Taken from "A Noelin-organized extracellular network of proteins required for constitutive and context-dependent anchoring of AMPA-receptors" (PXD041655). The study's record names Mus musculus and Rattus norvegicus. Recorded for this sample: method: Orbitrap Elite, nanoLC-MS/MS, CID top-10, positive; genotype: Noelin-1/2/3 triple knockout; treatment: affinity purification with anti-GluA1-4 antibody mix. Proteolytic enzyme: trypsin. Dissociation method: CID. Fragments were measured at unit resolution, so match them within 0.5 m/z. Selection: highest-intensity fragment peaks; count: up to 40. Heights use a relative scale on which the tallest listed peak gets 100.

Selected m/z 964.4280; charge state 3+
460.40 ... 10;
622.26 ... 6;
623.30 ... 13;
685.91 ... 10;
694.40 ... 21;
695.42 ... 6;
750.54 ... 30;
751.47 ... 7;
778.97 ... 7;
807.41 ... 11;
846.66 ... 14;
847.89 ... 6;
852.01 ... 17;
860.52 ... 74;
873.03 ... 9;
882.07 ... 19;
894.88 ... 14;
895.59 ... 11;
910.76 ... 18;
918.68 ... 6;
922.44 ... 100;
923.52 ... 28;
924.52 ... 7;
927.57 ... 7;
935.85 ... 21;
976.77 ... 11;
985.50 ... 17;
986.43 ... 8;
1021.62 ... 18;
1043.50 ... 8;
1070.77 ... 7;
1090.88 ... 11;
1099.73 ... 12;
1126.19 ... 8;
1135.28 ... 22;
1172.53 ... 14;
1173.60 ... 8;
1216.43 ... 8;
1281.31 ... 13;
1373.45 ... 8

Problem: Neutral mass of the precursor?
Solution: Result 2890.262 Da; calc: (m/z − 1.00728) × 3.

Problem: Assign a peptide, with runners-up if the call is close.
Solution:
* NHEQLEGNERYEGYC[+47.9847]VDLAYEIAK [0.90]

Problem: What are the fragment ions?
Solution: 460.40 -> y4 | 622.26 -> b5 | 623.30 -> y5 | 685.91 -> b11++ | 694.40 -> y6 | 695.42 -> y6 13C | 750.54 -> b12++ | 778.97 -> b13++ | 807.41 -> y7 | 860.52 -> b14++ | 922.44 -> y8 or b8 | 935.85 -> b15++ | 985.50 -> y16++ or b16++ | 1021.62 -> y9 | 1099.73 -> b18++ | 1126.19 -> b19-H2O++ | 1135.28 -> b19++ or y19++ | 1172.53 -> y10 | 1173.60 -> y10 13C | 1216.43 -> b20++ | 1281.31 -> b21++